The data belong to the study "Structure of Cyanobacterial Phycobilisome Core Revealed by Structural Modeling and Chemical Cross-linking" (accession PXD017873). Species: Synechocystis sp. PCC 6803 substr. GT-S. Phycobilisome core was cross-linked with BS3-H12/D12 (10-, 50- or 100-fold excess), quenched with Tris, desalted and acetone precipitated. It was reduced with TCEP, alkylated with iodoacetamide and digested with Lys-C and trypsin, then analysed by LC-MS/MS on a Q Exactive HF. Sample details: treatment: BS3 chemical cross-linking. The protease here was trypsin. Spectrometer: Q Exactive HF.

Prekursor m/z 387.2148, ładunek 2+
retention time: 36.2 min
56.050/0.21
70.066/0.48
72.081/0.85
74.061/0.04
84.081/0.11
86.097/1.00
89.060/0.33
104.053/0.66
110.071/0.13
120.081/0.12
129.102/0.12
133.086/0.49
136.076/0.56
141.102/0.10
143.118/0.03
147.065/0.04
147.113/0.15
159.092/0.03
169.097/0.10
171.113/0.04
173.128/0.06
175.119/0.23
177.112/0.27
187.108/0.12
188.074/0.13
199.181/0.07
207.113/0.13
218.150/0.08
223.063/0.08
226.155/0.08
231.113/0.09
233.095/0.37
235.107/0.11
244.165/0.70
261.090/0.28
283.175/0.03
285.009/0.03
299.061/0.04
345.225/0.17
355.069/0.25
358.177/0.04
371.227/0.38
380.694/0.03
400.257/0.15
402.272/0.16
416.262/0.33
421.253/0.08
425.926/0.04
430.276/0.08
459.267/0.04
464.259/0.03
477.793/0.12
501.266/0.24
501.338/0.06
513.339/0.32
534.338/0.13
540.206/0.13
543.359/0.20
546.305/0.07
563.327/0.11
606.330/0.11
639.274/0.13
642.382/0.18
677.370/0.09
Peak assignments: immonium P at 70.066, immonium V at 72.081, immonium K-17 at 84.081, immonium L/I at 86.097, immonium M at 104.053, y1-18 at 129.102, int. IG-28 at 143.118, y1 at 147.113, int. IG at 171.113, y2-18 at 226.155, a2 at 233.095, y2 at 244.165, b2 at 261.090, y4 at 400.257, y5 at 513.339, y6 at 642.382
Peptide: MEIGVPK
Confidence in the match: 98%
Error: -0.3 ppm
Explained intensity: 45%
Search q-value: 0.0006
Taxon: Synechocystis sp.
Precursor neutral mass: 772.415 Da
Order not shown by the fragments: G4-V5